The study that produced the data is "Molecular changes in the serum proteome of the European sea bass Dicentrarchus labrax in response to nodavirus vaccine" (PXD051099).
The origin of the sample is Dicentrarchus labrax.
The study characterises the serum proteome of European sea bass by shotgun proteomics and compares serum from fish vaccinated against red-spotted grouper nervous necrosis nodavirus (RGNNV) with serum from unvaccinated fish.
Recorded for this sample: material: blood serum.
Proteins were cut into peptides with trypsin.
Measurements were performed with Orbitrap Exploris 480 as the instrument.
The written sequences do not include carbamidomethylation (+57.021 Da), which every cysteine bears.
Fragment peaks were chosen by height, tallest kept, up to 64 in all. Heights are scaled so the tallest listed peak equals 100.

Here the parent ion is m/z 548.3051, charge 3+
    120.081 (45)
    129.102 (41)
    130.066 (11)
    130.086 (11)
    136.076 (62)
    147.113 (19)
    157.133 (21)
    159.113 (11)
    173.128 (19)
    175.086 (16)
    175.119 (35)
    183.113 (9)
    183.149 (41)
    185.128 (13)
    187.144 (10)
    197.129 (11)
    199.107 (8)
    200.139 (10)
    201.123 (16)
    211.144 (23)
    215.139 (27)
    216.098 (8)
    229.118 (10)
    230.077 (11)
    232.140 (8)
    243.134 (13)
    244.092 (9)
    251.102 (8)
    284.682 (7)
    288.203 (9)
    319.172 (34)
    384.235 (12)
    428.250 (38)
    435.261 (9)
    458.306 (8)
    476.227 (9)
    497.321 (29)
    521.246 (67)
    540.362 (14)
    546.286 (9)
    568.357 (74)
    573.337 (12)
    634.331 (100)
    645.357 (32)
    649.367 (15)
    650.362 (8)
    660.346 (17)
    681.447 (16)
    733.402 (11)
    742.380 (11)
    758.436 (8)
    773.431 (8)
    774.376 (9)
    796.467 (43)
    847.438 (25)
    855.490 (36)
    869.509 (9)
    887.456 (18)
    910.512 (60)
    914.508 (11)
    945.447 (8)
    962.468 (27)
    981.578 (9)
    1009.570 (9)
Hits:
1. RGGIIAIDNVLW[Oxidation]SGR: 90%
Theoretical neutral mass: 1641.8951 Da
Mass error: -1.0 ppm
Bonds covered: 11 of 14
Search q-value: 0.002
Observed mass: 1641.893 Da
Stretches of unproven order: R1-I4
Annotation:
  634.331 y5
  568.357 b6
  521.246 y4
  910.512 b9
  796.467 b8
  175.119 y1
  319.172 y3
  497.321 b5
  962.468 y8
  847.438 y7
  157.133 int IA-CO
  201.123 int ID-CO
  681.447 b7
  540.362 a6
  185.128 int IA
  384.235 b4
  230.077 int DN
  733.402 y6
  229.118 int ID
  1009.570 b10
  981.578 a10
  945.447 y8-NH3
  232.140 y2
  284.682 b6++